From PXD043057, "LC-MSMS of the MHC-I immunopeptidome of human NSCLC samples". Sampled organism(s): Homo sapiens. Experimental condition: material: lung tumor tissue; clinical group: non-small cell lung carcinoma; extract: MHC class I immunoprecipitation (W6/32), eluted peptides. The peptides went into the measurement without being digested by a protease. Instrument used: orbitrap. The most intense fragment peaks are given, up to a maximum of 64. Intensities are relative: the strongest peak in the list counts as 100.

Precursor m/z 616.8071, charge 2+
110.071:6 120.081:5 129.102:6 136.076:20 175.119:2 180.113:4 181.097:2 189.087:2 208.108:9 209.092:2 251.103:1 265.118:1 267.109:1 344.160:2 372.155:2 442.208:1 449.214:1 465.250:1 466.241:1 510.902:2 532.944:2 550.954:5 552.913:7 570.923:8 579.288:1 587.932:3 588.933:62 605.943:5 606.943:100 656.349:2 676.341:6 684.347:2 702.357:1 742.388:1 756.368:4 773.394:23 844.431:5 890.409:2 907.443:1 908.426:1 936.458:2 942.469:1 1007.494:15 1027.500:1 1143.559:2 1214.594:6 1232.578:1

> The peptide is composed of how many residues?
Residues: 11.

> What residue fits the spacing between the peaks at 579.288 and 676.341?
Gap of 97.053 observed, consistent with residue mass 97.053 for proline (P).

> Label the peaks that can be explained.
120.081 is imm(F); 136.076 is imm(Y); 208.108 is b2-H2O; 209.092 is b2-NH3; 372.155 is b3-NH3; 442.208 is b4-H2O; 466.241 is internal PPRD; 579.288 is y5; 676.341 is y6; 684.347 is internal PPRDFA; 756.368 is y7-NH3; 773.394 is y7; 844.431 is y8; 907.443 is b8-H2O; 908.426 is b8-NH3; 1007.494 is y9; 1143.559 is b10

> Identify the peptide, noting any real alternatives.
QPYAPPRDFAA 0.99

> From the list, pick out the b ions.
b10.

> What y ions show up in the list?
y5, y6, y7, y8 and y9.

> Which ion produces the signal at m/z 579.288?
Assignment for m/z 579.288: y5, i.e. the last 5 residues (RDFAA), charge 1+.

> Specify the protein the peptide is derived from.
T-cell-specific surface glycoprotein CD28 (CD28, P10747), residues 207 to 217.